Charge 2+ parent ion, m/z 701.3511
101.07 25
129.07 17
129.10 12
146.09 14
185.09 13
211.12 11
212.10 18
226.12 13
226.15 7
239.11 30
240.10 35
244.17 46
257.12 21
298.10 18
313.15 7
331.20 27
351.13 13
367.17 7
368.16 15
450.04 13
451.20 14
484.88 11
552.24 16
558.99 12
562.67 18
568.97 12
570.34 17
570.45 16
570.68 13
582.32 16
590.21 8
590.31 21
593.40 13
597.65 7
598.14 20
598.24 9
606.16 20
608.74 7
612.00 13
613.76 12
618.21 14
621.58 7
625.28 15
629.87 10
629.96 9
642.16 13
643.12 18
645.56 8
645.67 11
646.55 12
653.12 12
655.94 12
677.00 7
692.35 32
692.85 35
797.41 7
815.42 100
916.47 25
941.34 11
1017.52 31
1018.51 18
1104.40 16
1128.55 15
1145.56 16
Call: QQQTTPQSTASPK (prob. 99%)
Chemical formula: C57H96N18O23; Mass error: -1.4 ppm; Backbone bonds with an ion: 7 of 12; Protein: Dynein light intermediate chain (MEDL_25344, A0A8S3RSU2); Organism: Mytilus edulis; Order not shown by the fragments: P6-Q7, S8-A10, P12-K13
Ions assigned:
* 101.07 = a(1)
* 129.10 = y(1)-H2O
* 185.09 = SP internal
* 226.12 = PQ internal
* 226.15 = y(2)-H2O
* 239.11 = b(2)-H2O
* 240.10 = b(2)-NH3
* 244.17 = y(2)
* 257.12 = b(2)
* 313.15 = PQS internal
* 331.20 = y(3)
* 367.17 = b(3)-H2O
* 368.16 = b(3)-NH3
* 590.31 = y(6)
* 692.35 = p-H2O²⁺
* 692.85 = p-NH3²⁺
* 797.41 = y(8)-H2O
* 815.42 = y(8)
* 916.47 = y(9)
* 1017.52 = y(10)
* 1128.55 = y(11)-NH3
* 1145.56 = y(11)

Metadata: The sample was sourced from Mytilus edulis. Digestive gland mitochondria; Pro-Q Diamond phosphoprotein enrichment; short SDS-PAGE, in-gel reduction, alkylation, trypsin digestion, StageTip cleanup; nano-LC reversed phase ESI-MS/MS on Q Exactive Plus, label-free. Recorded for this sample: material: digestive gland mitochondria; extract: phosphoprotein enrichment; treatment: normoxic control. Proteins were proteolysed with trypsin.